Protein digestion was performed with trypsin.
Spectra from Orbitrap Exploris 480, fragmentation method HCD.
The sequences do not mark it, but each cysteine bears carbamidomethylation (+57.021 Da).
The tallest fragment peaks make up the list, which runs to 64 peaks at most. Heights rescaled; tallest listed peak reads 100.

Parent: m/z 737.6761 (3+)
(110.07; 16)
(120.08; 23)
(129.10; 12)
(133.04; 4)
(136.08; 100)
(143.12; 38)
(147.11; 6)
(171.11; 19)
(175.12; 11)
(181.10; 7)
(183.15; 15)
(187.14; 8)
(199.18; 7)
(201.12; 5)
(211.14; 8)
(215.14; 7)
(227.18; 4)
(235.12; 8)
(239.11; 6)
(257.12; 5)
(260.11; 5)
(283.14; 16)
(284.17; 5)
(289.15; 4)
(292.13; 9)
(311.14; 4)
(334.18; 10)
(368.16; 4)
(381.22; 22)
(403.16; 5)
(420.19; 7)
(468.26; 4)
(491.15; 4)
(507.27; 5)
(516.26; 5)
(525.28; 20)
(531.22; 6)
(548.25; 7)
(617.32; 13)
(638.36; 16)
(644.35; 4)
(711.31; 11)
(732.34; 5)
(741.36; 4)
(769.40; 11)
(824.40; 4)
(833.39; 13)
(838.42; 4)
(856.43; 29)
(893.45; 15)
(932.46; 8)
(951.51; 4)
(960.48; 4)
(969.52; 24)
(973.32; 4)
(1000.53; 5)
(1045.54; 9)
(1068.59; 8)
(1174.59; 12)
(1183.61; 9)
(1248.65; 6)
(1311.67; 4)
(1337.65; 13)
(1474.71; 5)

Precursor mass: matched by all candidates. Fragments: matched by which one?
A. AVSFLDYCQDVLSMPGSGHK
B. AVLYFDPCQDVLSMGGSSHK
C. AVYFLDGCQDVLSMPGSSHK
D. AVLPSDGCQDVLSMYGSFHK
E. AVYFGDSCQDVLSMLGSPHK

The answer is AVYFGDSCQDVLSMLGSPHK, option E. How many b and y ions does each candidate match? 3 for A, 3 for B, 4 for C, 3 for D and 14 for E.

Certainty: 99%
What each peak is: 110.07 [imm H]; 120.08 [imm F]; 129.10 [y1-H2O]; 133.04 [imm C(cam)]; 136.08 [imm Y]; 143.12 [a2]; 147.11 [y1]; 171.11 [b2]; 201.12 [int(LS)]; 235.12 [int(PH)]; 283.14 [int(YF-CO)]; 284.17 [y2]; 311.14 [int(YF)]; 334.18 [b3]; 381.22 [y3]; 468.26 [y4]; 491.15 [int(DSCQ)]; 507.27 [y5-H2O]; 525.28 [y5]; 638.36 [y6]; 769.40 [y7]; 838.42 [y8-H2O]; 856.43 [y8]; 951.51 [y9-H2O]; 969.52 [y9]; 1068.59 [y10]; 1183.61 [y11]; 1311.67 [y12]